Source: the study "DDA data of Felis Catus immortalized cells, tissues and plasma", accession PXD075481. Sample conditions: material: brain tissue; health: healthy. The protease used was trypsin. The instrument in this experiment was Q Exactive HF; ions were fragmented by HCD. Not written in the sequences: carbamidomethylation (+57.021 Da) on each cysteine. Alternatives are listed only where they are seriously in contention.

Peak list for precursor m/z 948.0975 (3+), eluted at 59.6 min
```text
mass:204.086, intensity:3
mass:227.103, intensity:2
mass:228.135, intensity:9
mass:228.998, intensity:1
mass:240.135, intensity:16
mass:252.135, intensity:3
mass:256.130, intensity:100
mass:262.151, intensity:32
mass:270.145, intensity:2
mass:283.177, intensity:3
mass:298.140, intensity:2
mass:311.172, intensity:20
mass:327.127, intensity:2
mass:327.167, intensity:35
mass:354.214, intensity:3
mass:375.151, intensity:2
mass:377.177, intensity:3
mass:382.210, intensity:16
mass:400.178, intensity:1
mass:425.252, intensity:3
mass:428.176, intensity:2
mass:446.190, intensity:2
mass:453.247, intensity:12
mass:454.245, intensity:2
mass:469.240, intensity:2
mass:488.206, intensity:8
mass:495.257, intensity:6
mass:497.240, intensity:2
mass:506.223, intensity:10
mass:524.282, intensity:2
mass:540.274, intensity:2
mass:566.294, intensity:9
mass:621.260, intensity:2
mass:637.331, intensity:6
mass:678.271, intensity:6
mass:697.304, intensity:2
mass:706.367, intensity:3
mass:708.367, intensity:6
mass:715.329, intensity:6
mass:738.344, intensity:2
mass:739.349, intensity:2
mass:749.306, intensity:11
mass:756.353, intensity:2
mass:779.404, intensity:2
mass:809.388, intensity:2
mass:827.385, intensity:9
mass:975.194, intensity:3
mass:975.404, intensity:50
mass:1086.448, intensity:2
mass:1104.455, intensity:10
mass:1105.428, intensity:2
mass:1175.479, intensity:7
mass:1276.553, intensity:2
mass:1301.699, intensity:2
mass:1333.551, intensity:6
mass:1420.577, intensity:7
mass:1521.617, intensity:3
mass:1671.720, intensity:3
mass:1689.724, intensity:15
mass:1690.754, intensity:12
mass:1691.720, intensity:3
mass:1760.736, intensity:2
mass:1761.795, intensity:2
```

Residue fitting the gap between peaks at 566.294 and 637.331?
The spacing of 71.037 matches alanine (A), whose residue mass is 71.037.

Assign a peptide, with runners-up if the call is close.
[+42.0106]-AAAAPAAAAASSEAPATSGTAEPEAGDEDSR
Reliability: near certain, 99%

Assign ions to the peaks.
int EP: 227.10
a3+: 228.14
int AAP: 240.14
int PAT-H2O: 252.14
b3+: 256.13
y2+: 262.15
int PAT: 270.15
int EAP: 298.14
int AAAP: 311.17
b4+: 327.17
int ASSE: 375.15
y3+: 377.18
int PAAAA: 382.21
int PAAAAA: 453.25
y9++: 488.21
b6+: 495.26
y4+: 506.22
b7+: 566.29
b8+: 637.33
y6+: 678.27
b9+: 708.37
y7+: 749.31
b10+: 779.40
y9+: 975.40
y10-H2O+: 1086.45
y10+: 1104.46
y11+: 1175.48
y13+: 1333.55
y14+: 1420.58
y15+: 1521.62
y17-H2O+: 1671.72
y17+: 1689.72
y18+: 1760.74

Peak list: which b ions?
b3, b4, b6, b7, b8, b9 and b10.

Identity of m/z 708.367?
That peak, m/z 708.367, is b9+: the first 9 residues (AAAAPAAAA), charge 1+.